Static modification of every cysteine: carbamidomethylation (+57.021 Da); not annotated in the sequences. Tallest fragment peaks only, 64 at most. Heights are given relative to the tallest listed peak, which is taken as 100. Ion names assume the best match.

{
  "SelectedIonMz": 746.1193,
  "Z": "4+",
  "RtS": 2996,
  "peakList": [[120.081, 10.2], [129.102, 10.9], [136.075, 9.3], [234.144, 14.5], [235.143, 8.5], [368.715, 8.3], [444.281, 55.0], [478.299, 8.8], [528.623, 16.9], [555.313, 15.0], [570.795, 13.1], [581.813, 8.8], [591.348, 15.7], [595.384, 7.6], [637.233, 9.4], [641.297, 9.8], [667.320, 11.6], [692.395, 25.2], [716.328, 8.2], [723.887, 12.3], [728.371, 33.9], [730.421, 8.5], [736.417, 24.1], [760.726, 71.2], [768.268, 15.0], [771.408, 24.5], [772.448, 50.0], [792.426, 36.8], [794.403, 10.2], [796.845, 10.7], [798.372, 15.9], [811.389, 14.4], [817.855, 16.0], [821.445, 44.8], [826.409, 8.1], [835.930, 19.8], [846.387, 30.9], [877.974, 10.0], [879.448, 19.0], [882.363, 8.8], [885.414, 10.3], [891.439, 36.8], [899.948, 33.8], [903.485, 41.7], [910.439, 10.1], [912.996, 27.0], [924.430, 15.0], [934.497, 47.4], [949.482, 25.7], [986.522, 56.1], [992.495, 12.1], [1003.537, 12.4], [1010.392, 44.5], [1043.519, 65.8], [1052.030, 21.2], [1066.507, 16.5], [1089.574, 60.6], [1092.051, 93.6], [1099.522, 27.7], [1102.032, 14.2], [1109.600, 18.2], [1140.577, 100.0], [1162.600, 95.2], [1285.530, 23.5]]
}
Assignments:
mz,ion
234.144,y2 +SK
444.281,y4 +PL
591.348,y5 +F
692.395,y6 +T
821.445,y7 +E
1162.600,y10 +PMI
581.813,y10 2+
792.426,y14 2+
528.623,y14 3+
912.996,y17 2+ +AGL
986.522,y18 2+ +F
637.233,b5
768.268,b6 +M
1010.392,b8 +LE
1285.530,b11 +FAG
796.845,b14 2+ +LHG
846.387,b15 2+ +V
910.439,b16 2+ +K
129.102,y1-H2O
120.081,imm(F)
Peptide: KDM[+15.9949]MDMLEFAGLHGVKPMIETFPLSK (prob. 45%) or KDMM[+15.9949]DMLEFAGLHGVKPMIETFPLSK (prob. 40%) or KDMMDM[+15.9949]LEFAGLHGVKPMIETFPLSK (prob. 15%)
Positional isomers that this scan does not fully resolve.
Protein: Enoyl reductase (ER) domain-containing protein (PPAR00522_LOCUS15430, A0A7S0VAU5)
Residues: 374-399
Precursor neutral mass: 2980.448 Da

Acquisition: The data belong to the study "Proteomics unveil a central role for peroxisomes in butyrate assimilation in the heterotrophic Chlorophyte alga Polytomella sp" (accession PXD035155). The sample comes from Polytomella sp. SAG 198.80. The protein sample was treated with trypsin for digestion. The data come from Q Exactive HF.